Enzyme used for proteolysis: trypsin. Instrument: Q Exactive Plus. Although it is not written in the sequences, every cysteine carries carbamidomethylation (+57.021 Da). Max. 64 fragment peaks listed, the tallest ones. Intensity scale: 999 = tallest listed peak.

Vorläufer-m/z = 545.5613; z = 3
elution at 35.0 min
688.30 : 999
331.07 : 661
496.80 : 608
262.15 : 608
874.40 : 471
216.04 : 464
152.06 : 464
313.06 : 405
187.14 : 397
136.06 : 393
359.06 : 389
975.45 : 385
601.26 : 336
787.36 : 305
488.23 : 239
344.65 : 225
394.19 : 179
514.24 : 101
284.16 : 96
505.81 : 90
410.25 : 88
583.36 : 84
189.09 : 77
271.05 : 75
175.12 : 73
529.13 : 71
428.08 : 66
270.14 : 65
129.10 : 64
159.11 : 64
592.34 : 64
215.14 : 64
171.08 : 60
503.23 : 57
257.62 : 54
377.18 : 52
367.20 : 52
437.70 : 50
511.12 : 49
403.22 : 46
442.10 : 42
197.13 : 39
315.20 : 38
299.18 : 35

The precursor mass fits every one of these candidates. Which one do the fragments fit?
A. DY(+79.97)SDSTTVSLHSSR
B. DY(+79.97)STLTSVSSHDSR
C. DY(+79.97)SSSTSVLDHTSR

Answer: B, DY(+79.97)STLTSVSSHDSR. In terms of matched b and y ions, the counts are 3 for A, 15 for B and 3 for C.

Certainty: 0.98
Marked peaks:
171.08	internal ST-H2O
175.12	y(1)
187.14	internal TL-CO
189.09	internal ST
197.13	internal TL-H2O
215.14	internal TL
216.04	imm Y(ph)
257.62	y(4)^2
262.15	y(2)
331.07	a(2)
344.65	y(6)^2
359.06	b(2)
377.18	y(3)
394.19	y(7)^2
403.22	internal STLT
428.08	b(3)-H2O
437.70	y(8)^2
488.23	y(9)^2
514.24	y(4)
529.13	b(4)-H2O
601.26	y(5)
688.30	y(6)
787.36	y(7)
874.40	y(8)
975.45	y(9)